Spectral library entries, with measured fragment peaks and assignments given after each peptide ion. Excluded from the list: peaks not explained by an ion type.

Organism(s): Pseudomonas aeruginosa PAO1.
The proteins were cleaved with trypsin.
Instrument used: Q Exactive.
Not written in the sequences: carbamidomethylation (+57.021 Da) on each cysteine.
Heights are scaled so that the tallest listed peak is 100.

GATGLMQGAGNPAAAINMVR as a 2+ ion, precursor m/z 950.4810
<pre>
- 175.119 (21) "y1"
- 269.124 (13) "b4-H2O"
- 372.224 (13) "a5"
- 400.218 (18) "b5"
- 513.247 (11) "b6-H2O"
- 519.273 (20) "y4"
- 531.259 (11) "b6"
- 632.355 (12) "y5"
- 641.307 (10) "b7-H2O"
- 703.397 (20) "y6"
- 774.427 (12) "y7"
- 942.518 (100) "y9"
- 1056.558 (18) "y10"
- 1113.580 (53) "y11"
- 1184.622 (20) "y12"
- 1241.639 (90) "y13"
- 1352.670 (13) "y14-NH3"
- 1369.710 (45) "y14"
- 1500.737 (33) "y15"
</pre>
Confidence: 0.99

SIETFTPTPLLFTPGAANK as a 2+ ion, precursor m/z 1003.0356
<pre>
- 173.128 (24) "a2"
- 201.123 (23) "b2"
- 249.122 (11) "TF internal"
- 261.156 (6) "y2"
- 330.164 (13) "b3"
- 350.171 (6) "TFT internal"
- 413.202 (20) "b4-H2O"
- 431.214 (16) "b4"
- 479.213 (6) "ETFT internal"
- 540.276 (7) "y6-NH3"
- 557.303 (76) "y6"
- 560.269 (11) "b5-H2O"
- 564.824 (9) "y11++"
- 658.349 (30) "y7"
- 661.318 (12) "b6-H2O"
- 669.393 (6) "PTPLLF internal"
- 679.330 (8) "b6"
- 805.418 (19) "y8"
- 918.500 (10) "y9"
- 1128.639 (34) "y11"
- 1229.682 (9) "y12"
- 1308.739 (8) "y13-H2O"
- 1309.724 (7) "y13-NH3"
- 1326.739 (100) "y13"
- 1427.786 (32) "y14"
- 1574.852 (9) "y15"
</pre>
Confidence: 0.99

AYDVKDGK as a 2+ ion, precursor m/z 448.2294
<pre>
- 72.081 (5) "immonium V"
- 84.081 (10) "immonium K-NH3"
- 129.102 (25) "y1-H2O"
- 136.076 (61) "immonium Y"
- 147.113 (5) "y1"
- 186.124 (2) "y2-H2O"
- 187.108 (6) "y2-NH3"
- 204.134 (30) "y2"
- 207.113 (100) "a2"
- 235.107 (15) "b2"
- 279.097 (8) "YD internal"
- 301.152 (2) "y3-H2O"
- 319.161 (17) "y3"
- 331.179 (5) "y6++"
- 343.196 (4) "DVK internal"
- 350.135 (15) "b3"
- 412.712 (15) "y7++"
- 458.226 (9) "DVKD internal"
- 546.327 (11) "y5"
- 661.351 (32) "y6"
- 692.322 (4) "b6"
</pre>
Confidence: 0.99

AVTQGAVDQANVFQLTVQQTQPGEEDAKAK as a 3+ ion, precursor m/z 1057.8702
<pre>
- 230.113 (36) "TQ internal"
- 272.160 (8) "b3"
- 358.173 (7) "QQT internal"
- 417.281 (15) "y4"
- 457.239 (8) "b5"
- 510.266 (13) "b6-H2O"
- 528.278 (6) "b6"
- 532.311 (5) "y5"
- 944.468 (100) "y9"
- 1055.505 (13) "b11"
- 1072.535 (7) "y10"
- 1116.060 (13) "y20++"
- 1151.587 (13) "y21++"
- 1154.580 (7) "b12"
- 1173.560 (30) "y11"
- 1273.129 (27) "y23++"
- 1301.630 (12) "b13"
- 1322.675 (8) "y24++"
- 1358.177 (13) "y25++"
- 1386.682 (26) "y26++"
- 1412.668 (12) "b14-NH3"
- 1429.680 (23) "b14"
- 1528.751 (18) "y14"
- 1629.805 (26) "y15"
- 1742.905 (8) "b17"
- 1870.948 (5) "b18"
- 2018.020 (8) "y18"
- 2019.024 (18) "y18 iso1"
</pre>
Confidence: 0.99

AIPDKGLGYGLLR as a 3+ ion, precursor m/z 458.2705
<pre>
- 136.076 (14) "immonium Y"
- 157.133 (100) "a2"
- 175.119 (18) "y1"
- 185.092 (5) "PD-CO internal"
- 185.128 (19) "b2"
- 213.087 (8) "PD internal"
- 244.129 (4) "DK internal"
- 288.202 (5) "y2"
- 341.182 (4) "PDK internal"
- 396.895 (20) "y11+++"
- 398.204 (9) "PDKG internal"
- 488.800 (26) "y9++"
- 546.316 (16) "y10++"
- 594.838 (35) "y11++"
- 678.395 (28) "y6"
- 791.477 (12) "y7"
- 848.499 (41) "y8"
- 976.591 (8) "y9"
- 1091.613 (9) "y10"
</pre>
Confidence: 0.99

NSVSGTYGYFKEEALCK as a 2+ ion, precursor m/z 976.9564
<pre>
- 147.113 (23) "y1"
- 202.082 (69) "b2"
- 301.151 (63) "b3"
- 307.143 (100) "y2"
- 749.349 (32) "y6"
- 968.453 (27) "parent-NH3++"
- 1244.591 (80) "y10"
- 1565.727 (29) "y13"
- 1652.747 (71) "y14"
</pre>
Confidence: 0.99